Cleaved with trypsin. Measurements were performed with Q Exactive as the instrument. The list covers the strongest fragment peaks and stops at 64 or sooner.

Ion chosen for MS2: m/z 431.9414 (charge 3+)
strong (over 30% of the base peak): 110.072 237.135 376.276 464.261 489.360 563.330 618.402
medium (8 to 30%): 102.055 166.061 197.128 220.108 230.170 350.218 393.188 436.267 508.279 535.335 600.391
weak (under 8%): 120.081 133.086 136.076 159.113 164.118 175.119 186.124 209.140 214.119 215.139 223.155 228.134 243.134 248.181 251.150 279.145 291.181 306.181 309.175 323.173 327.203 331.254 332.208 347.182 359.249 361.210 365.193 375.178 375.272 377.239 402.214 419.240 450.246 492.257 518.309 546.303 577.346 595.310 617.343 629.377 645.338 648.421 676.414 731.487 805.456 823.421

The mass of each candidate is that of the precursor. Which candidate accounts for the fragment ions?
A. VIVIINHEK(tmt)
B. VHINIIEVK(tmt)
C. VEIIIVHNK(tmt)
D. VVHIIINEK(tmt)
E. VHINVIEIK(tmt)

VHINVIEIK(tmt), candidate E. Matched b and y ion counts: 1 for A, 5 for B, 1 for C, 1 for D and 10 for E.

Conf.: 0.99
Peak labels:
| m/z | ion |
|---|---|
| 102.06 | imm E |
| 110.07 | imm H |
| 186.12 | int. NV-CO |
| 209.14 | a2 |
| 214.12 | int. NV |
| 215.14 | int. IE-CO |
| 223.16 | int. HI-CO |
| 228.13 | int. IN |
| 230.17 | whole tag |
| 237.14 | b2 |
| 243.13 | int. IE |
| 251.15 | int. HI |
| 327.20 | int. INV |
| 332.21 | b3-H2O |
| 350.22 | b3 |
| 359.25 | y1-NH3 |
| 365.19 | int. HIN |
| 376.28 | y1 |
| 436.27 | a4 |
| 464.26 | b4 |
| 489.36 | y2 |
| 535.34 | a5 |
| 546.30 | b5-NH3 |
| 563.33 | b5 |
| 600.39 | y3-H2O |
| 618.40 | y3 |
| 648.42 | a6 |
| 676.41 | b6 |
| 731.49 | y4 |
| 805.46 | b7 |